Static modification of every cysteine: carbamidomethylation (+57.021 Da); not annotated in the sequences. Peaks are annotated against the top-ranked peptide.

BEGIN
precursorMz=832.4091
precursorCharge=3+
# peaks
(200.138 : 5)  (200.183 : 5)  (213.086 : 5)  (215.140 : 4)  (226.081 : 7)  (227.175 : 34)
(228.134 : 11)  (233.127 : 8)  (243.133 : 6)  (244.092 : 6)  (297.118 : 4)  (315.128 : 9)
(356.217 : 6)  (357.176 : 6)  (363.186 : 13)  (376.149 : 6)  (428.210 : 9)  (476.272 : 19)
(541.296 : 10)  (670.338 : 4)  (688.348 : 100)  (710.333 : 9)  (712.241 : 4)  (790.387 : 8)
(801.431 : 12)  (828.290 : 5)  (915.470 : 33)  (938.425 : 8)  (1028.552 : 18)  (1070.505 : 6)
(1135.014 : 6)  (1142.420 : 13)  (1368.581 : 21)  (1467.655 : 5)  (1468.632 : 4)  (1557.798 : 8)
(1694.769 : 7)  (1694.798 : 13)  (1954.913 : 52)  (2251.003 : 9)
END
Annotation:
internal LN-CO: 200.14
internal PD: 213.09
internal IE-CO: 215.14
internal EN-H2O: 226.08
b2: 227.18
internal LN: 228.13
internal IE: 243.13
internal EN: 244.09
internal ENA-H2O: 297.12
internal ENA: 315.13
b3: 356.22
internal IEN: 357.18
y3: 363.19
internal PYD: 376.15
internal IENA: 428.21
y4: 476.27
b5: 541.30
y6-H2O: 670.34
y6: 688.35
y14(2+): 790.39
y7: 801.43
y8: 915.47
y9: 1028.55
y19(2+): 1070.51
y20(2+): 1135.01
b12: 1368.58
b13: 1467.66
b15: 1694.80
y17: 1954.91
y20-H2O: 2251.00
Rank 1: IIENAPYDSVEDVLNIPDLSEK with a sodium ion in place of a proton (+21.982 Da); the site is not settled
Confidence: very likely
Measured neutral mass: 2494.205 Da

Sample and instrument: Species listed for the study: Synechococcus sp. and Picosynechococcus sp. PCC 7002. Recorded for this sample: strain: PCC 7002; material: cells; medium: A+ medium, 37 °C, continuous light; treatment: biotin-phenol 2.5 mM 30 min then H2O2 10 mM 1 min (APEX2 labelling); extract: streptavidin enrichment of biotinylated proteins, on-bead trypsin digest. Peptides were generated by digestion with trypsin. Instrument: Q Exactive HF-X. Where isotope peaks gave a fragment's charge, it was converted to its singly charged m/z.